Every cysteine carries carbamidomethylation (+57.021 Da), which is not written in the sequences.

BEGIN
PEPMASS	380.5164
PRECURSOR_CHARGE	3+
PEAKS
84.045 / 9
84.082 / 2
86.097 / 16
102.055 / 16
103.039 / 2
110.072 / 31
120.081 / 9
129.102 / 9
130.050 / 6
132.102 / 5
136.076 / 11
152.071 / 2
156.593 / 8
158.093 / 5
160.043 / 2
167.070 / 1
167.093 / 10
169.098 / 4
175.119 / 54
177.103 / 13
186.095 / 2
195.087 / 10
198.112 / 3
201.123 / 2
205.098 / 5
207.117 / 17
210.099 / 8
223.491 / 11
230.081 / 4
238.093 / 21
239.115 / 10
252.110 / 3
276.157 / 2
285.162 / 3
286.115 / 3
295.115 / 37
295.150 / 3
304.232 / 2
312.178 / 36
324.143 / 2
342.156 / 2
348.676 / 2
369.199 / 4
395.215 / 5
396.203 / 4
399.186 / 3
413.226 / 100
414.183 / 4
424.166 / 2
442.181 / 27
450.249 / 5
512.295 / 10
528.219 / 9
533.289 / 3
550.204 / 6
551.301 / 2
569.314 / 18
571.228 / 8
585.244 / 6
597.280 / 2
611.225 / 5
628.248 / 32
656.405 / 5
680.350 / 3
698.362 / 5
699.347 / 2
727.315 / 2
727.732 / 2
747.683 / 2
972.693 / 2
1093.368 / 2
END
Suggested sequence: (+43.01)-GHGFEGVTHR (90%)
Mods: carbamylation on the N-terminus
Molecular formula: C48H70N18O15
Theoretical neutral mass: 1138.5268 Da
Precursor mass error: +0.5 ppm
Bonds covered: 8 of 9
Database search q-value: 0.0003
From protein: Large ribosomal subunit protein uL3 (RPL3, P14126)
Fragment assignments:
* 84.045 = imm E-H2O
* 102.055 = imm E
* 110.072 = imm H
* 120.081 = imm F
* 156.593 = y2++
* 158.093 = y1-NH3
* 167.093 = int. HG-CO
* 175.119 = y1
* 177.103 = int. GF-CO
* 195.087 = int. HG
* 198.112 = y3-H2O++
* 201.123 = int. VT
* 205.098 = int. GF
* 207.117 = y3++
* 210.099 = a2
* 238.093 = b2
* 239.115 = int. TH
* 276.157 = y5-H2O++
* 285.162 = y5++
* 286.115 = b5++
* 295.115 = b3
* 295.150 = y2-NH3
* 312.178 = y2
* 342.156 = int. HGF
* 395.215 = y3-H2O
* 396.203 = y3-NH3
* 413.226 = y3
* 442.181 = b4
* 512.295 = y4
* 551.301 = y5-H2O
* 569.314 = y5
* 571.228 = b5
* 628.248 = b6
* 680.350 = y6-H2O
* 698.362 = y6
* 727.315 = b7

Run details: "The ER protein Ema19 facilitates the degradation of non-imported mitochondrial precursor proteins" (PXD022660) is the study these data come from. Species in the dataset: Chlamydomonas reinhardtii and Saccharomyces cerevisiae. Sample conditions: material: cell lysate; medium: full medium with 2% glucose; extract: GFP-Trap co-immunoprecipitation, on-bead tryptic digest. For digestion, trypsin was used. Source instrument: Q Exactive HF. Where isotope peaks gave a fragment's charge, it was converted to its singly charged m/z.